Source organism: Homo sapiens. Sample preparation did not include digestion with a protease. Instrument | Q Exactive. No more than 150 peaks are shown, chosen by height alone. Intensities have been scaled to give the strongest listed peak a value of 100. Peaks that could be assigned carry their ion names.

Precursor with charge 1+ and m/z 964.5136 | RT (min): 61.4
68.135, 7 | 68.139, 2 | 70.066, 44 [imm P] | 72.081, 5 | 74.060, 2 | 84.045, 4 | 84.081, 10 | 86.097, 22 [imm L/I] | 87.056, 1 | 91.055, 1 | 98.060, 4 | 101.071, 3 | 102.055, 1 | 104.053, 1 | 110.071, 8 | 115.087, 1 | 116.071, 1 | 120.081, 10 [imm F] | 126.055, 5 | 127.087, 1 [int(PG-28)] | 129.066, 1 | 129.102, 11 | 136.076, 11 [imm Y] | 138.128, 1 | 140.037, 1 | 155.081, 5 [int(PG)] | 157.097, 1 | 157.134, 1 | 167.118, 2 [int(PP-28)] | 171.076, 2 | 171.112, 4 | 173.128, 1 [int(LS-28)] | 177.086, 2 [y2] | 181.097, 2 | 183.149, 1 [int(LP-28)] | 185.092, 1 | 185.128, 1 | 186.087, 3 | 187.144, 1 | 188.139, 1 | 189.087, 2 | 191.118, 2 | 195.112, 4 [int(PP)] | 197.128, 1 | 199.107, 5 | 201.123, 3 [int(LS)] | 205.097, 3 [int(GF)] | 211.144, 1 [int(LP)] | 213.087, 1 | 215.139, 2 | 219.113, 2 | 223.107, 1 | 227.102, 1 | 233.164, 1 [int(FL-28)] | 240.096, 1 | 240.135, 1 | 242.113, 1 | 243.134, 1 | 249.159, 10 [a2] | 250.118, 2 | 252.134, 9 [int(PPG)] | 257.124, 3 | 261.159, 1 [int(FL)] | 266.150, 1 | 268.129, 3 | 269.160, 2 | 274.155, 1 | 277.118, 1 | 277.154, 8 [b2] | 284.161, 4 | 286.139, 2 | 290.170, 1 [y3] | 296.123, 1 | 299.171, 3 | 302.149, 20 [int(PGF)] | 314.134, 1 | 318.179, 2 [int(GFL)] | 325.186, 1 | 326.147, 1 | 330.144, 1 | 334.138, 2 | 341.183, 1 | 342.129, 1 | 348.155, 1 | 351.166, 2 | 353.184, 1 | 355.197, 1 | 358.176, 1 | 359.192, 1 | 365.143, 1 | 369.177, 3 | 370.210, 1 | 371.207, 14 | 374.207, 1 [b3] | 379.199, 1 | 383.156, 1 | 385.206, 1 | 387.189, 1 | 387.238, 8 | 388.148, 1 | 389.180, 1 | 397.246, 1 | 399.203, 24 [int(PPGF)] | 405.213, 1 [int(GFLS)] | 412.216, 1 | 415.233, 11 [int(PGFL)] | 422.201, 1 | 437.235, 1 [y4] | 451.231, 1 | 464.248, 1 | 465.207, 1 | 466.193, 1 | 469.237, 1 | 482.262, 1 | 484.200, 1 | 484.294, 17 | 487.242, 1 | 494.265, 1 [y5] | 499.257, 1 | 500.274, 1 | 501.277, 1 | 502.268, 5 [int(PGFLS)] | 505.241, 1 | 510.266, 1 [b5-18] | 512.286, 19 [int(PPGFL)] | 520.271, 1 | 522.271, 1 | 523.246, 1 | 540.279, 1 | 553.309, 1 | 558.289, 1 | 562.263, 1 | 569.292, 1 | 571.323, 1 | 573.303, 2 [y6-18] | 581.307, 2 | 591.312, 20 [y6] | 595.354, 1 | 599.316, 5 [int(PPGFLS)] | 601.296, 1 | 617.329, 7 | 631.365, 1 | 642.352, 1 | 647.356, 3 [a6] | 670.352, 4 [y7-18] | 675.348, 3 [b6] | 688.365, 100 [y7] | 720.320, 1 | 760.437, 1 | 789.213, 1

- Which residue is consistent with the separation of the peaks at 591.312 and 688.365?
  Between the peaks lies a gap of 97.053, matching proline (P), for which the residue mass is 97.053.

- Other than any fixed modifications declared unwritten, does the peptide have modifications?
  No modifications to list.

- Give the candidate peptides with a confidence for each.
  YLPPGFLSA
Certainty: very strong, 98%

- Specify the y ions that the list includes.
  y2, y3, y4, y5, y6 and y7.